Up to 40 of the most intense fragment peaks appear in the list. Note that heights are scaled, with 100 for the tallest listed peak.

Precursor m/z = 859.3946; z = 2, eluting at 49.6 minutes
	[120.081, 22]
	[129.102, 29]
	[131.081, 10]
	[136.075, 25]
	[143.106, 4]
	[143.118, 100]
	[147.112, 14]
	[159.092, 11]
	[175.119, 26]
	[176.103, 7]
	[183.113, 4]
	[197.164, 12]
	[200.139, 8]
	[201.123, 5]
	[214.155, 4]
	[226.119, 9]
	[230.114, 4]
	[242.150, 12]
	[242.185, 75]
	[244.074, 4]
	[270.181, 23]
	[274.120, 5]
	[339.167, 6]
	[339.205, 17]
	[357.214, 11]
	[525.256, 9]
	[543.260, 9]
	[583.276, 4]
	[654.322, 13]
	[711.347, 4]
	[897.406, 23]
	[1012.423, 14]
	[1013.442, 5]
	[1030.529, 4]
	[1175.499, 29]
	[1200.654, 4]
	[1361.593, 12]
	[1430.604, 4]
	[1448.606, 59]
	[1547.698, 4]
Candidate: [+57.0215]-LVSWYDNEAGYSTR
Certainty: 75%
Identified fragments:
- Imm-Y, 136.075
- a(1)+, 143.118
- Imm-W, 159.092
- y(1)+, 175.119
- a(2)+, 242.185
- b(2)+, 270.181
- SW internal, 274.120
- b(3)-H2O+, 339.205
- b(3)+, 357.214
- y(5)+, 583.276
- y(6)+, 654.322
- y(8)+, 897.406
- y(9)+, 1012.423
- y(10)+, 1175.499
- y(11)+, 1361.593
- y(12)-H2O+, 1430.604
- y(12)+, 1448.606
- y(13)+, 1547.698

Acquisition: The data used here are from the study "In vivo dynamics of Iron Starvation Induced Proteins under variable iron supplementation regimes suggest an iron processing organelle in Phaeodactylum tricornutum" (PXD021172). Species of origin: Phaeodactylum tricornutum. Conditions of this sample: material: cells. The proteins underwent trypsin digestion. Acquired on Q Exactive Plus.